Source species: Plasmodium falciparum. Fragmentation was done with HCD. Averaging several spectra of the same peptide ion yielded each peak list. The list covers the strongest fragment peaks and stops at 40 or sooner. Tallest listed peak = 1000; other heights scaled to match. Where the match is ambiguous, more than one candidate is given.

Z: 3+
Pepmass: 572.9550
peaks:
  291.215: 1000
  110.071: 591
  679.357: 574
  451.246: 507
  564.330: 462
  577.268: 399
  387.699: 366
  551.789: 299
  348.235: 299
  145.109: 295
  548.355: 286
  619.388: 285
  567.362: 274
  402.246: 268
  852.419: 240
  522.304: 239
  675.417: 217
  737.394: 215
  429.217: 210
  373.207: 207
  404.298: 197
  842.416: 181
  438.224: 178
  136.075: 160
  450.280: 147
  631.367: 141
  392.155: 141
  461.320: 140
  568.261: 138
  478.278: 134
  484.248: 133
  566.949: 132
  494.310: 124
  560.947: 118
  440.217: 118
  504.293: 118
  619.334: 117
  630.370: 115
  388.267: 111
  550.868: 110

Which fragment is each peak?
110.071 -> H immonium | 136.075 -> Y immonium | 145.109 -> tag ion | 291.215 -> y1 | 387.699 -> b5 2+ | 429.217 -> b6-H2O 2+ | 438.224 -> b6 2+ | 451.246 -> y2 | 494.310 -> a3 | 504.293 -> b3-H2O | 522.304 -> b3 | 564.330 -> y3 | 566.949 -> precursor-H2O 3+ | 568.261 -> b8-H2O 2+ | 577.268 -> b8 2+ | 679.357 -> y4 | 842.416 -> y5

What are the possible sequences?
1. (+144.10)-ITYHDTYDLC(+57.02)K(+144.10): 99%

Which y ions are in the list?
y1, y2, y3, y4 and y5.

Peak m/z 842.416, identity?
m/z 842.416: y5, the last 5 residues (YDLCK), charge 1+.